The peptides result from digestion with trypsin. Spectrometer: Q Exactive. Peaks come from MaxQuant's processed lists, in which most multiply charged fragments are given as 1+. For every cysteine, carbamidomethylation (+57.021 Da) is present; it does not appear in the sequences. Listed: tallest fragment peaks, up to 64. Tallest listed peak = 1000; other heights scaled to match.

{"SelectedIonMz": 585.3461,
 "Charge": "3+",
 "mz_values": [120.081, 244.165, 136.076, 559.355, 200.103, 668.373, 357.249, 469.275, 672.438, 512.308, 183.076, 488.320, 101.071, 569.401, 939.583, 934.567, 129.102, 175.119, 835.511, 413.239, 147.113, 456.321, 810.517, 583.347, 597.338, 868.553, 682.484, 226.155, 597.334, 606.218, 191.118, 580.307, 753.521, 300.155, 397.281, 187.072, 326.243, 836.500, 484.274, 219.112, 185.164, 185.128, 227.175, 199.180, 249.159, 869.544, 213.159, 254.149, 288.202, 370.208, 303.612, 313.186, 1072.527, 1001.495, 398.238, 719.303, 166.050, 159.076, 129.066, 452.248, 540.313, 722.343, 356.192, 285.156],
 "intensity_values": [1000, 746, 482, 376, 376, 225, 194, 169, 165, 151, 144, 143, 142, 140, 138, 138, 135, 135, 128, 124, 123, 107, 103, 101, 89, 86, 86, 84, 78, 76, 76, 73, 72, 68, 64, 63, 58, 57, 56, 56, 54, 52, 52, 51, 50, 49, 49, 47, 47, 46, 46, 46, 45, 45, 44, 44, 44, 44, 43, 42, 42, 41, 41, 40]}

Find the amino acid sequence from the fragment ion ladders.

A neutral mass of 1753.016 Da follows from the precursor at m/z 585.3461 with charge 3+.

With water plus a proton (19.018) as the starting point, the y ladder from the C-terminus reads:
y1 147.113: +128.095 = K
y2 244.165: +97.052 = P
y3 357.249: +113.084 = L/I
y4 456.321: +99.072 = V
y5 569.401: +113.080 = L/I
y6 682.484: +113.083 = L/I
y7 753.521: +71.037 = A
y8 868.553: +115.032 = D
y9 939.583: +71.030 = A
Difference between MH+ and the last y ion: 814.44 = a gap, left open

b series | from N-terminus | start H+ (1.007):
b2 200.103: +199.096 = maybe A + Q; order not shown
b3 313.186: +113.083 = L/I
b4 370.208: +57.022 = G
b5 469.275: +99.067 = V
b6 597.334: +128.059 = Q
b7 668.373: +71.039 = A
b? 1001.495: +333.122 = maybe M(+15.99) + W; order not shown

Given the precursor mass, the b ion at 668.373 and the y ion at 939.583 break bonds that are 147.08 apart: F

Together the steps give {199.096}LGVQAFADALLVLPK, with each open stretch written as its mass. Each L may be isoleucine.

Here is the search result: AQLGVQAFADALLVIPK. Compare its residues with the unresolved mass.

199.096 = AQ (calculated 199.096)
Its calculated mass is 1753.014 Da, and the precursor gives 1753.016.

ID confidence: very strong, 99%
Peak annotations:
101.071,imm Q
120.081,imm F
129.102,y1-H2O
147.113,y1
159.076,AD-CO internal
183.076,b2-NH3
185.128,AL internal
185.164,LV-CO internal
187.072,AD internal
191.118,AF-CO internal
199.180,LL-CO internal
200.103,b2
213.159,LV internal
219.112,AF internal
226.155,y2-H2O
227.175,LL internal
244.165,y2
285.156,GVQ internal
300.155,DAL internal
313.186,b3
326.243,LLV internal
356.192,GVQA internal
357.249,y3
370.208,b4
397.281,ALLV internal
398.238,QLGV internal
413.239,DALL internal
452.248,b5-NH3
456.321,y4
469.275,b5
569.401,y5
580.307,b6-NH3
597.334,b6
668.373,b7
682.484,y6
753.521,y7
868.553,y8
939.583,y9
1001.495,b10